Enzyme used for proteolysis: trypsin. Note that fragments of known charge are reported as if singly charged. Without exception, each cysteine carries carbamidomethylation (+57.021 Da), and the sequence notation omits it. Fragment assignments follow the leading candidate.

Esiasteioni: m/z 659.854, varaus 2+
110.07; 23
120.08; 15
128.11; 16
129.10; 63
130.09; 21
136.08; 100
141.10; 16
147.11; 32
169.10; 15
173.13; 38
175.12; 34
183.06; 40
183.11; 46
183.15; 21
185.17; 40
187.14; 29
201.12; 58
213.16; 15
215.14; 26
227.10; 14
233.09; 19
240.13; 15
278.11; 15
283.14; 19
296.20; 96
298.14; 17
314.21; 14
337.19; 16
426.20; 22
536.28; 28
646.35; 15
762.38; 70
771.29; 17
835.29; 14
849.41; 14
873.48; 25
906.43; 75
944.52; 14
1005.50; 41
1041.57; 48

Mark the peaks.
y1: 147.11
y2: 337.19
y4: 536.28
y6: 762.38
y7: 849.41
y8: 906.43
y9: 1005.50
b2: 201.12
b3: 314.21
y1-H2O: 129.10
y1-NH3: 130.09
b2-H2O: 183.11
b3-H2O: 296.20
a2: 173.13
internal-IV-CO: 185.17
internal-TI-CO: 187.14
internal-IV: 213.16
internal-TI: 215.14
internal-PE: 227.10
internal-PEA: 298.14
internal-PEAQ: 426.20

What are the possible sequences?
1. VTIVGSPEAQW[Trp->Kynurenin]K (confidence 0.90)

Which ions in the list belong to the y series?
y1, y2, y4, y6, y7, y8 and y9.

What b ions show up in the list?
b2 and b3.

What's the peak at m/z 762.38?
At m/z 762.38 the ion is y6, which denotes the last 6 residues (PEAQWK), charge 1+.